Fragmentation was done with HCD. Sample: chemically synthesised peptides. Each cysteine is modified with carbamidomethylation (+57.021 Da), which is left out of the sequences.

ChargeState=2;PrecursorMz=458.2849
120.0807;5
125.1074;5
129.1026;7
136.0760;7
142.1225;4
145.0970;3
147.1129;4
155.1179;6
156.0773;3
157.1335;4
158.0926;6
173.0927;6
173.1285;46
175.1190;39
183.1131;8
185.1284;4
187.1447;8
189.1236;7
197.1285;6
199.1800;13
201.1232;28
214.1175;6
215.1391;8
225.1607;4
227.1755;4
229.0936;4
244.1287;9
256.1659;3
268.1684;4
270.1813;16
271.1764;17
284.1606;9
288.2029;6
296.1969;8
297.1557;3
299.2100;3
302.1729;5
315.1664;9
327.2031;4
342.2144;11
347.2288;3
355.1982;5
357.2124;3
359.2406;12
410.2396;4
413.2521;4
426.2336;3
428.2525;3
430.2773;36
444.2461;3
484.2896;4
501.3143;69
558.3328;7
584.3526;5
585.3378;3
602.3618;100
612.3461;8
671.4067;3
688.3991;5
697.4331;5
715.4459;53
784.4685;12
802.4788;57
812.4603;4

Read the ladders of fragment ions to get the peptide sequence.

Neutral precursor mass: 914.555 Da, from m/z 458.2849 at charge 2+.

The y ions, taken from the C-terminus, build up from water plus a proton (19.018):
y1 175.1190: +156.1012 = R
y2 288.2029: +113.0839 = L/I
y3 359.2406: +71.0377 = A
y4 430.2773: +71.0367 = A
y5 501.3143: +71.0370 = A
y6 602.3618: +101.0475 = T
y7 715.4459: +113.0841 = L/I
y8 802.4788: +87.0329 = S
The whole peptide (MH+) lies 113.08 above the last y ion, matching L/I

The spectrum is assigned to LSLTAAALR, calculated mass 914.555 Da. The ladders do not distinguish L from I.

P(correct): 0.99
Peaks accounted for:
ion	m/z
internal-TA-CO	145.0970
internal-AL-CO	157.1335
y1-NH3	158.0926
internal-TA	173.0927
a2	173.1285
y1	175.1190
b2-H2O	183.1131
internal-AL	185.1284
internal-LT-CO	187.1447
internal-LT-H2O	197.1285
b2	201.1232
internal-AAA	214.1175
internal-LT	215.1391
internal-TAA	244.1287
internal-AAL	256.1659
y2-NH3	271.1764
internal-SLT-H2O	284.1606
y2	288.2029
b3-H2O	296.1969
internal-SLT	302.1729
internal-TAAA	315.1664
internal-AAAL	327.2031
y3-NH3	342.2144
internal-LTAA	357.2124
y3	359.2406
y4-NH3	413.2521
y4	430.2773
y5-NH3	484.2896
y5	501.3143
y6-H2O	584.3526
y6-NH3	585.3378
y6	602.3618
y7-H2O	697.4331
y7	715.4459
y8-H2O	784.4685
y8	802.4788